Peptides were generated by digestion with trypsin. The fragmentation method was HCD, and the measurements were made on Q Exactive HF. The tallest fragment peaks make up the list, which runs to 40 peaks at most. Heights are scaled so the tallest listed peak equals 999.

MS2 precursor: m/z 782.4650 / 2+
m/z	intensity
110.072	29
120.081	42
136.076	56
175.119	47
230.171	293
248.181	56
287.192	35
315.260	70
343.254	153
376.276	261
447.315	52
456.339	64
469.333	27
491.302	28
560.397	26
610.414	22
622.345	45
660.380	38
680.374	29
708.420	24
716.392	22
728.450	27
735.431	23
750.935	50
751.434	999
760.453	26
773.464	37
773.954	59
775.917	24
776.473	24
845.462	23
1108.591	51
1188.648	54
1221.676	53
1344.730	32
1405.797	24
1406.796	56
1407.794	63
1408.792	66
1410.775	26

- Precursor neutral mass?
  1562.915 Da; that is (m/z − 1.00728) times 2.

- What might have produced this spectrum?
  (tmt)-ILGTNTIMDK(tmt) [99%]

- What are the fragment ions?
  376.276 -> y1; 491.302 -> y2; 622.345 -> y3; 735.431 -> y4; 1108.591 -> y8; 1221.676 -> y9; 343.254 -> b1; 456.339 -> b2; 728.450 -> b5; 1188.648 -> b9; 315.260 -> a1; 773.464 -> precursor-H2O 2+; 773.954 -> precursor-NH3 2+; 230.171 -> intact tag

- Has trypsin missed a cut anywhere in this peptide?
  Zero missed sites.

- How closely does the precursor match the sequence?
  A theoretical m/z of 782.4627 puts the error at +3.0 ppm.

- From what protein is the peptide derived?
  Heterogeneous nuclear ribonucleoprotein U (Hnrnpu, Q6IMY8), residues 501 to 510.